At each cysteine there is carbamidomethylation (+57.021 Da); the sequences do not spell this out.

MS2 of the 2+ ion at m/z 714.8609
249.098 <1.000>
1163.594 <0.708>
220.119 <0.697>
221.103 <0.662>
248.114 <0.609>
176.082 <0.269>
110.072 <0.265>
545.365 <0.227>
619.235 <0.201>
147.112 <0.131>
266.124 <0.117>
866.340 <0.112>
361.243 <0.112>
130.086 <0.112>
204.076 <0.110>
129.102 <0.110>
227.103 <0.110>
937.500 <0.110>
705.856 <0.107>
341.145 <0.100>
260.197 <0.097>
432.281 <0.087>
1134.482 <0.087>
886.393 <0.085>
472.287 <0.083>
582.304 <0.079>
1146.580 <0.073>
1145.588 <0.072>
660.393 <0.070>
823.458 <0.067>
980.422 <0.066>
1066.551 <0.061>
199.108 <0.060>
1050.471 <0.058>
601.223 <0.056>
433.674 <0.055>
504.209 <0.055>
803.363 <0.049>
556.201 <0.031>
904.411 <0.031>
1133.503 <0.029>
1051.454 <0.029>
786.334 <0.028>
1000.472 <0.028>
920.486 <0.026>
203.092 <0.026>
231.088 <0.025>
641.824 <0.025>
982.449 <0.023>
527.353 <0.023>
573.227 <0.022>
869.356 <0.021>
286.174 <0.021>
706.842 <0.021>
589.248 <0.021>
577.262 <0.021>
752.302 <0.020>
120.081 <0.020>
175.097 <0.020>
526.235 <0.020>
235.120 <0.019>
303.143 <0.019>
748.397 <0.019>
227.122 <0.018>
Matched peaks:
ion	m/z
y1+	147.112
y2+	260.197
y3+	361.243
y4+	432.281
y5+	545.365
y6+	660.393
y7+	823.458
y8+	937.500
y9+	1066.551
y10+	1163.594
y10++	582.304
b2+	266.124
y1-H2O+	129.102
y1-NH3+	130.086
y5-H2O+	527.353
y10-H2O+	1145.588
y10-NH3+	1146.580
y11-H2O++	641.824
b2-H2O+	248.114
b2-NH3+	249.098
b6-NH3+	752.302
b7-H2O+	866.340
b7-H2O++	433.674
b8-NH3+	980.422
b9-H2O+	1050.471
b9-NH3+	1051.454
p-H2O++	705.856
internal PE-CO	199.108
internal PE	227.103
internal HP	235.120
internal LAT	286.174
internal PEN	341.145
internal PENY	504.209
internal PENYD	619.235
H immonium	110.072
Rank 1: QHPENYDLATLK
ID confidence: almost certain, 99%
Mods: none
Molecular formula: C63H97N17O21
Observed mass: 1427.707 Da
Residues whose order the peaks leave open: Q1-H2

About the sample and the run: The origin of the sample is Homo sapiens. Fragmentation mode: HCD.